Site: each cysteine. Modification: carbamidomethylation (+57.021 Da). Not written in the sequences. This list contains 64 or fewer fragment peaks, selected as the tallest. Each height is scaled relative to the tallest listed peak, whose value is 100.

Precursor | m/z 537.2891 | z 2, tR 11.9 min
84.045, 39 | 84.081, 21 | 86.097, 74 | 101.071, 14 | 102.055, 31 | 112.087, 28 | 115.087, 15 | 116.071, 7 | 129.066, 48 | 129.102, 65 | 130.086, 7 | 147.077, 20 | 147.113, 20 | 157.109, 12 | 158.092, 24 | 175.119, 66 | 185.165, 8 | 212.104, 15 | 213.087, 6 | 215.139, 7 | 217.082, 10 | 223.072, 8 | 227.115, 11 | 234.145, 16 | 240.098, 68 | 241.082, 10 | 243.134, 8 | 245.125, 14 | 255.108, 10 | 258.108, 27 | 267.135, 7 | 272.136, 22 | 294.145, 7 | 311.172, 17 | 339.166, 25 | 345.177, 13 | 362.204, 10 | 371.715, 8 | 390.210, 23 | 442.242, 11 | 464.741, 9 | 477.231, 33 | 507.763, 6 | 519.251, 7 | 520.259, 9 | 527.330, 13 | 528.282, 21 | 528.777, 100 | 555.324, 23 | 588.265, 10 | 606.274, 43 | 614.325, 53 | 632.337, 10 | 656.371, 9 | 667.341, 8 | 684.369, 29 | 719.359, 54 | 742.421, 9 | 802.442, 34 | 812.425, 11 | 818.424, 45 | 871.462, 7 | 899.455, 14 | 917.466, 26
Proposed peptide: RDGLIEQSR (confidence 99%)
Mods: none | Calculated mass: 1072.5625 Da | Mass error: +1.0 ppm | Bond coverage: 7 of 8 | Order not shown by the fragments: G3-L4
Interpreted peaks: 84.045 -> imm. E-H2O, 86.097 -> imm. L/I, 101.071 -> imm. Q, 102.055 -> imm. E, 112.087 -> imm. R-NH3, 157.109 -> y1-H2O, 158.092 -> y1-NH3, 175.119 -> y1, 215.139 -> int. IE-CO, 240.098 -> int. EQ-H2O, 243.134 -> int. IE, 245.125 -> y2-NH3, 255.108 -> b2-NH3, 258.108 -> int. EQ, 272.136 -> b2, 390.210 -> y3, 442.242 -> b4, 519.251 -> y4, 527.330 -> a5, 528.282 -> prec-H2O^2, 528.777 -> prec-NH3^2, 555.324 -> b5, 614.325 -> y5-H2O, 632.337 -> y5, 656.371 -> a6, 667.341 -> b6-NH3, 684.369 -> b6, 802.442 -> y7, 812.425 -> b7, 871.462 -> a8, 899.455 -> b8, 917.466 -> y8

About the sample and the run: Digested with trypsin. Tandem mass spectra were obtained by HCD.